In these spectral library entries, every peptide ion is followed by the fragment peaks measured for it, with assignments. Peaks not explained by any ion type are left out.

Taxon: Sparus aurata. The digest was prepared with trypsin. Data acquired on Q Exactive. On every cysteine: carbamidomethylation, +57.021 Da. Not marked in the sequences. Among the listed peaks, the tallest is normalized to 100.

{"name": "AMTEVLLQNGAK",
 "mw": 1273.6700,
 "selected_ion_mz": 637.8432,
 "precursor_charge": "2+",
 "ions": [[129.102, 29, "y1-H2O"], [175.090, 100, "a2"], [203.085, 35, "b2"], [389.216, 39, "y4"], [517.275, 29, "y5"], [630.357, 46, "y6"], [743.439, 84, "y7"], [842.502, 44, "y8"]]}
Certainty: 99%

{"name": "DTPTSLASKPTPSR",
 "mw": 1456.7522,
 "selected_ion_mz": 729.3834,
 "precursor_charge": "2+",
 "ions": [[171.112, 13, "internal-TP-CO"], [175.118, 19, "y1"], [181.096, 10, "internal-TP-H2O"], [185.091, 5, "internal-PS"], [189.086, 20, "a2"], [199.107, 16, "internal-TP"], [217.081, 10, "b2"], [286.138, 7, "a3"], [296.123, 5, "b3-H2O"], [359.201, 7, "y3"], [470.257, 5, "internal-PTSLA"], [484.200, 7, "b5-H2O"], [522.294, 12, "y10^2"], [557.301, 73, "y5"], [563.811, 5, "y11-H2O^2"], [572.815, 7, "y11^2"], [597.284, 10, "b6-H2O"], [612.339, 12, "y12-H2O^2"], [621.343, 100, "y12^2"], [668.322, 4, "b7-H2O"], [671.866, 14, "y13^2"], [685.391, 20, "y6"], [720.373, 18, "precursor-H2O^2"], [772.426, 39, "y7"], [843.463, 52, "y8"], [956.550, 17, "y9"], [1043.579, 22, "y10"], [1144.625, 13, "y11"], [1241.679, 18, "y12"]]}
Certainty: 99%